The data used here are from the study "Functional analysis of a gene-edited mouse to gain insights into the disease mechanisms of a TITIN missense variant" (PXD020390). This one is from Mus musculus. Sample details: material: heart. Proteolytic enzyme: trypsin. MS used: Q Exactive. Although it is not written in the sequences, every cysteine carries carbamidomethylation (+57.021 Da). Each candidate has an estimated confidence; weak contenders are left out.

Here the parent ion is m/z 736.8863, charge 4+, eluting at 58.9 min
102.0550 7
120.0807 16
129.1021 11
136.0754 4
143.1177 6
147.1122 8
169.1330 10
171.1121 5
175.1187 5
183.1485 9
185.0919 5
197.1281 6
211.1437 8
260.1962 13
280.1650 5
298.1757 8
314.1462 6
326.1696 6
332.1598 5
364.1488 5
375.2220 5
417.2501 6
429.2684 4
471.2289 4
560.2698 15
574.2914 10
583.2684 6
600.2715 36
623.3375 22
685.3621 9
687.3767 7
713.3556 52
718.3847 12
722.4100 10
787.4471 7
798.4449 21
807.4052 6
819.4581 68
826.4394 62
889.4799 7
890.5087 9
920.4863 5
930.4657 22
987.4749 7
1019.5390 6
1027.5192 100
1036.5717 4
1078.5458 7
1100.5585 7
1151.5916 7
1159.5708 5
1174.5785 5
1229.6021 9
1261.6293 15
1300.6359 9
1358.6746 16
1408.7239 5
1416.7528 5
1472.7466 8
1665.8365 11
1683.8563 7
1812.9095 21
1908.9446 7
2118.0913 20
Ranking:
1. GRQEEILPLDQEKFELEAPVTFDLK (0.99)
Calculated monoisotopic mass: 2943.5230 Da; Matched intensity: 57%; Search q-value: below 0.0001; Protein: Isoform 3 of Titin (Ttn, A2ASS6-3); Protein's organism: Mus musculus; Precursor neutral mass: 2943.516 Da; Residues whose order the peaks leave open: G1-E4, P8-L9, Q11-F14, E17-A18, T21-F22
Fragment annotation:
102.0550 imm(E)
120.0807 imm(F)
129.1021 y1-H2O
147.1122 y1
169.1330 int. PV-CO
183.1485 int. LP-CO
197.1281 int. PV
211.1437 int. LP
260.1962 y2
280.1650 int. PVT-H2O
298.1757 int. PVT
326.1696 int. PLD
364.1488 int. TFD
375.2220 y3
471.2289 b4
560.2698 int. PVTFD
583.2684 int. PLDQE
600.2715 b5
623.3375 y5
685.3621 a6
713.3556 b6
722.4100 y6
798.4449 a7
819.4581 y7
826.4394 b7
1019.5390 y9
1036.5717 b9
1151.5916 b10
1683.8563 b14
1812.9095 b15
1908.9446 y16